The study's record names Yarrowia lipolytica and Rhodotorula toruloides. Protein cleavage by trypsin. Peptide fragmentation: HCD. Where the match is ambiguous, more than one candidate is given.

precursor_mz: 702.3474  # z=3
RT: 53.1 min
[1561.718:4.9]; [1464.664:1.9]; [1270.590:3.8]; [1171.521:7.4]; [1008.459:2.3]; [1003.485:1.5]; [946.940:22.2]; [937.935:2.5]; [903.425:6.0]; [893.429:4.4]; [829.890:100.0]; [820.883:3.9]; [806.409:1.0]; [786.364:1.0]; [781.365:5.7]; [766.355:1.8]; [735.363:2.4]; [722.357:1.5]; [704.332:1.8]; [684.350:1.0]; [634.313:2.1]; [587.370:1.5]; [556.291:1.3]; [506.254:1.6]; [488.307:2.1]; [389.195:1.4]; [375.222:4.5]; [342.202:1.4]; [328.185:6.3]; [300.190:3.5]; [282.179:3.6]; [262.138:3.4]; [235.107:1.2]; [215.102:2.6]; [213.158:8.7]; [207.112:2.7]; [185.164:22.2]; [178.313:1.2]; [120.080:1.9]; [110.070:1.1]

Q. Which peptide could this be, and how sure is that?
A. VISFPPGHVYDSATQETTR
Match probability: 99%

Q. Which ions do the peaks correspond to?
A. {"y4": 506.25, "y5": 634.31, "y6": 735.36, "y7": 806.41, "y8": 893.43, "y9": 1008.46, "y10": 1171.52, "y11": 1270.59, "y12 2+": 704.33, "y13": 1464.66, "y14": 1561.72, "y14 2+": 781.37, "y15 2+": 829.89, "y16 2+": 903.43, "y17 2+": 946.94, "y18 2+": 1003.49, "b2": 213.16, "b3": 300.19, "y15-H2O 2+": 820.88, "y17-H2O 2+": 937.94, "b3-H2O": 282.18, "a2": 185.16, "internal SF-CO": 207.11, "internal SF": 235.11, "internal PPGH": 389.20, "imm. H": 110.07, "imm. F": 120.08}

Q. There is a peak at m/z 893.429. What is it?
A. The peak at m/z 893.429 is the ion y8, which here means the last 8 residues (SATQETTR), charge 1+.

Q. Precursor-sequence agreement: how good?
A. Using the theoretical m/z of 702.3481, one obtains an error of -1.0 ppm.